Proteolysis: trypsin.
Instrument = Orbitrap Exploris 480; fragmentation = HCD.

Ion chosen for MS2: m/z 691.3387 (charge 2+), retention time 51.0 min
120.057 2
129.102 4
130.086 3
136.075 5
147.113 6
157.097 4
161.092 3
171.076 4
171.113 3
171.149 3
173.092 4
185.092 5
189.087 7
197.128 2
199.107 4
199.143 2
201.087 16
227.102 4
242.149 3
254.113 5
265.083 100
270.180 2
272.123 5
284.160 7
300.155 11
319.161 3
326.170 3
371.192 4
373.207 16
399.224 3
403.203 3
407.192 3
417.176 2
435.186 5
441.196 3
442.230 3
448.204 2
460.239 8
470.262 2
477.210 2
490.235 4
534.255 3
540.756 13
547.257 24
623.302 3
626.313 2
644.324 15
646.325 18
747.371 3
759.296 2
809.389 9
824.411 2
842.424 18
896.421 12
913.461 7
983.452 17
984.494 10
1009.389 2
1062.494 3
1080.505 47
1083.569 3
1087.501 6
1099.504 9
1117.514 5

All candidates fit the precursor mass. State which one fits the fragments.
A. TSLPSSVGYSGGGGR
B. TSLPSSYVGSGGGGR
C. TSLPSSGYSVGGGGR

TSLPSSYVGSGGGGR, labeled B. For the b and y ions, the match counts are 9 for A, 11 for B and 8 for C.

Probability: 99%
Fragment annotation:
403.203	y5
490.235	y6
547.257	y7
646.325	y8
809.389	y9
896.421	y10
983.452	y11
1080.505	y12
540.756	y12^2
189.087	b2
399.224	b4
1062.494	y12-H2O
171.076	b2-H2O
284.160	b3-H2O
161.092	a2
254.113	int. PSS-H2O
272.123	int. PSS
407.192	int. SYVG
435.186	int. PSSY
534.255	int. PSSYV
136.075	imm. Y